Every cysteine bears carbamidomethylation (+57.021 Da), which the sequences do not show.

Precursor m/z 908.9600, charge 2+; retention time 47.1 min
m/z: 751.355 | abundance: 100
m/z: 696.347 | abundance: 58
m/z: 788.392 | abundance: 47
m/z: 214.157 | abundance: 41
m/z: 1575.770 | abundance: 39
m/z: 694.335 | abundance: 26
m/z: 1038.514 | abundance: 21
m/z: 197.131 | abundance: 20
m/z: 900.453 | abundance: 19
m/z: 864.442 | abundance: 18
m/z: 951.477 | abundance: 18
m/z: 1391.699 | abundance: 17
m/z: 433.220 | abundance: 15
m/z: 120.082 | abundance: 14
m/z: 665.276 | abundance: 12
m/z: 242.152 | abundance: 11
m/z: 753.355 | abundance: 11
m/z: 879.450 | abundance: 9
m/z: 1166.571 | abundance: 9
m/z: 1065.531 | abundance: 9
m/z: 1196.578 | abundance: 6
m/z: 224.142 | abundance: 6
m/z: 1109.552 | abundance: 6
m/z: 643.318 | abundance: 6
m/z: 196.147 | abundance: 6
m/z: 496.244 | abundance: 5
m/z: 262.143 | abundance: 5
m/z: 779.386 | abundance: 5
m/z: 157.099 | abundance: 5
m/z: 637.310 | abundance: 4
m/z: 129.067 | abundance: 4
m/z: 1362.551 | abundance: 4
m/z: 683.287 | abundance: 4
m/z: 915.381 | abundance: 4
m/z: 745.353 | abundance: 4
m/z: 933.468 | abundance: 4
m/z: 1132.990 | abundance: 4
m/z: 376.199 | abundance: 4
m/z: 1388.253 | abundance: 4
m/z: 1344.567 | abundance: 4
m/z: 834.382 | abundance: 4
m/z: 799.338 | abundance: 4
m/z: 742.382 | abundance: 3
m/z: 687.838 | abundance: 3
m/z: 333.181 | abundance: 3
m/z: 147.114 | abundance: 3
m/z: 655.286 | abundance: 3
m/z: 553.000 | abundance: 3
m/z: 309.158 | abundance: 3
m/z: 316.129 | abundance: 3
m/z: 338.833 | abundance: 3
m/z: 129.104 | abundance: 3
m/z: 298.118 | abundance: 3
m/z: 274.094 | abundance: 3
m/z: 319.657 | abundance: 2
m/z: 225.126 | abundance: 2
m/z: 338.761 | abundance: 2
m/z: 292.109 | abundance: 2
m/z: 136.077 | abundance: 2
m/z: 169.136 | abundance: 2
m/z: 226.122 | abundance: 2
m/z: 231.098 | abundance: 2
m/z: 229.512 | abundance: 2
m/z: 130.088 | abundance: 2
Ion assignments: 147.11: y1 | 262.14: y2 | 333.18: y3 | 496.24: y4 | 643.32: y5 | 742.38: y6 | 879.45: y7 | 1065.53: y8 | 1166.57: y9 | 1391.70: y11 | 696.35: y11++ | 1575.77: y13 | 788.39: y13++ | 242.15: b2 | 129.10: y1-H2O | 130.09: y1-NH3 | 687.84: y11-NH3++ | 779.39: y13-H2O++ | 224.14: b2-H2O | 225.13: b2-NH3 | 214.16: a2 | 900.45: p-NH3++ | 226.12: int(PQ) | 120.08: immonium F | 136.08: immonium Y
Top hit: QIPSPQTWHVFYADK (near certain, 99%)
Elemental formula: C86H121N21O23
Calculated monoisotopic mass: 1815.8944 Da
Precursor mass error: +6.1 ppm
Share of listed intensity explained: 48%
Protein match: Integral membrane protein GPR180 (GPR180, Q86V85)

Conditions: Species: Homo sapiens. MS2 fragmentation method: HCD.